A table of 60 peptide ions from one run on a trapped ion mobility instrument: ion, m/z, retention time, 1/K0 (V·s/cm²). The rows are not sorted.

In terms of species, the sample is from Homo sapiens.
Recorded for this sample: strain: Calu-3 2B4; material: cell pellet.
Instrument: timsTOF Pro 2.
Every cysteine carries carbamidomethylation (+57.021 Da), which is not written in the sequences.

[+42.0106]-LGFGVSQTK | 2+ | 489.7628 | 18.6 min | 0.804
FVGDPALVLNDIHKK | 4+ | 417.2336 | 35.2 min | 0.750
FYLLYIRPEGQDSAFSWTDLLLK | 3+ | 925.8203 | 55.5 min | 1.027
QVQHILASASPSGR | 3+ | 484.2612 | 17.6 min | 0.835
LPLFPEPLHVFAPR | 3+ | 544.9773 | 47.4 min | 0.939
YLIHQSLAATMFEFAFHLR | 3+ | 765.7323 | 52.0 min | 1.062
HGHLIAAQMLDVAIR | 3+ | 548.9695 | 36.7 min | 0.868
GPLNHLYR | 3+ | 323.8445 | 17.6 min | 0.687
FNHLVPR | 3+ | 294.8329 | 14.3 min | 0.686
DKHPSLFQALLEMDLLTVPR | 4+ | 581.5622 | 55.2 min | 0.896
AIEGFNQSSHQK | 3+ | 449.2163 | 11.7 min | 0.759
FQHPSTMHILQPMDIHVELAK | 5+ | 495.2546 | 38.8 min | 0.873
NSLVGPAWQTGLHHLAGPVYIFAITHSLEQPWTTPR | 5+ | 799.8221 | 51.9 min | 1.079
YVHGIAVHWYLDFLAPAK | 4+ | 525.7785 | 46.5 min | 0.849
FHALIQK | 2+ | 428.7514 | 15.1 min | 0.794
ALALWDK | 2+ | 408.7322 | 31.5 min | 0.764
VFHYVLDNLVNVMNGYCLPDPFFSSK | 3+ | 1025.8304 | 55.5 min | 1.067
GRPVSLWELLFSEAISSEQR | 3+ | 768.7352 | 54.2 min | 0.951
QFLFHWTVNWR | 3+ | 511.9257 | 45.3 min | 0.830
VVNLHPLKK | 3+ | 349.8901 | 11.9 min | 0.709
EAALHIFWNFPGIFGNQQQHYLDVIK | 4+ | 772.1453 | 52.3 min | 0.991
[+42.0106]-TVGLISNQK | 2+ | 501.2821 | 31.5 min | 0.855
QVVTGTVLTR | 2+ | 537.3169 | 23.4 min | 0.873
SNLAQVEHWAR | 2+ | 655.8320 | 25.1 min | 0.985
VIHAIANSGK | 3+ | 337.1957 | 8.4 min | 0.749
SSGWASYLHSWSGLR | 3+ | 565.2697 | 42.2 min | 0.844
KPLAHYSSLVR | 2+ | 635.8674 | 15.3 min | 0.944
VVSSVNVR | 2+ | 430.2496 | 13.9 min | 0.773
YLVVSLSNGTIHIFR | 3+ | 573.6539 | 44.5 min | 0.883
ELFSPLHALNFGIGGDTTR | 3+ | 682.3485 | 47.9 min | 0.885
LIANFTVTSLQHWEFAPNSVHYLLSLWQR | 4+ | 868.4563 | 55.2 min | 1.079
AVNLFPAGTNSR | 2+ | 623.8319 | 30.5 min | 0.925
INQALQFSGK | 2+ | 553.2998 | 23.0 min | 0.889
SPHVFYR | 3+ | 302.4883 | 13.4 min | 0.683
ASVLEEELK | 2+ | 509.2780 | 14.1 min | 0.858
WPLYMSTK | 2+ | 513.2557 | 35.2 min | 0.854
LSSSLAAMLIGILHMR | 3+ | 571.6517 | 55.5 min | 0.924
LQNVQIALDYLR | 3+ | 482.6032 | 44.0 min | 0.810
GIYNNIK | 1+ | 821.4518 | 34.3 min | 1.099
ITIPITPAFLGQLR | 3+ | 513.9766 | 51.5 min | 0.871
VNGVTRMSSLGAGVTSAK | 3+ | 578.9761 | 30.0 min | 0.930
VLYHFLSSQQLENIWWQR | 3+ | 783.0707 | 48.1 min | 0.940
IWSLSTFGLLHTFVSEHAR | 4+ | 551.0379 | 49.3 min | 0.845
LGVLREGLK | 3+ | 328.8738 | 25.4 min | 0.721
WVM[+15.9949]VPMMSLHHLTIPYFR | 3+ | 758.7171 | 47.8 min | 1.010
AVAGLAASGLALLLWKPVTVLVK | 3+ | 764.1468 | 56.5 min | 1.103
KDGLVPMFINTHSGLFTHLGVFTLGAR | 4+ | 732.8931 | 50.1 min | 1.004
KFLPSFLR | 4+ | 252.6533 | 22.2 min | 0.627
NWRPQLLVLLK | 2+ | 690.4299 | 43.4 min | 1.056
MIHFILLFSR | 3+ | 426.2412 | 46.9 min | 0.760
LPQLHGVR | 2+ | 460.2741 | 17.8 min | 0.828
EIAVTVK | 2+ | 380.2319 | 18.4 min | 0.751
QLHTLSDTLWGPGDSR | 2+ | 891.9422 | 35.2 min | 1.121
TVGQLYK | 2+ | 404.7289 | 14.9 min | 0.759
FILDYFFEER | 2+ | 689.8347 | 52.6 min | 1.000
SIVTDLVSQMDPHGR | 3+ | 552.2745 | 43.4 min | 0.844
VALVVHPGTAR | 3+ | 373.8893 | 18.7 min | 0.763
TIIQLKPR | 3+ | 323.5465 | 20.0 min | 0.712
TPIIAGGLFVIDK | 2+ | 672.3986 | 47.0 min | 0.988
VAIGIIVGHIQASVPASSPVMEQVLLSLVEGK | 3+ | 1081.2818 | 57.6 min | 1.100